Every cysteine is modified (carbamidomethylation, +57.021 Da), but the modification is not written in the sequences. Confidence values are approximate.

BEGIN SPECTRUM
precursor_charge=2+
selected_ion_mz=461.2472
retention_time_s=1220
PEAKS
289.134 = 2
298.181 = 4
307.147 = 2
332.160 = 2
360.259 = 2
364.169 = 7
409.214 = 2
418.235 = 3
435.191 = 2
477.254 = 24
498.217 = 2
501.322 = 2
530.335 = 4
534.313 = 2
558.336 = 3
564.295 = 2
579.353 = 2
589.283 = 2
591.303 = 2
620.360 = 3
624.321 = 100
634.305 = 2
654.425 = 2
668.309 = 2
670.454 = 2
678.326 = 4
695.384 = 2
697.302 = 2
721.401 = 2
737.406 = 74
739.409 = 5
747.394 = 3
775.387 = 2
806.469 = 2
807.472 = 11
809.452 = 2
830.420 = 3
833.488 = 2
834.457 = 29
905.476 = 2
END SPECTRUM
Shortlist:
  SPIFLGCK: 0.99
Formula: C42H68N10O11S
Calculated monoisotopic mass: 920.4790 Da
Bond coverage: 7 of 7
Observed mass: 920.480 Da
Order taken from the database: none
Fragment annotation: 289.134 is y2-H2O | 298.181 is b3 | 307.147 is y2 | 364.169 is y3 | 409.214 is y7-NH3++ | 477.254 is y4 | 558.336 is b5 | 624.321 is y5 | 737.406 is y6 | 747.394 is a7 | 775.387 is b7 | 834.457 is y7

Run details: The biological source of the sample is Phytophthora nicotianae. Sample details: material: zoospore flagella membrane fraction; time: zoospore stage; medium: V8 liquid medium, then 2% water agar for 7 days, zoospores released in water; extract: membrane-enriched (Mem-PER), SDS-PAGE gel band in-gel tryptic digest. Proteolysis: trypsin. These spectra were measured on timsTOF Pro.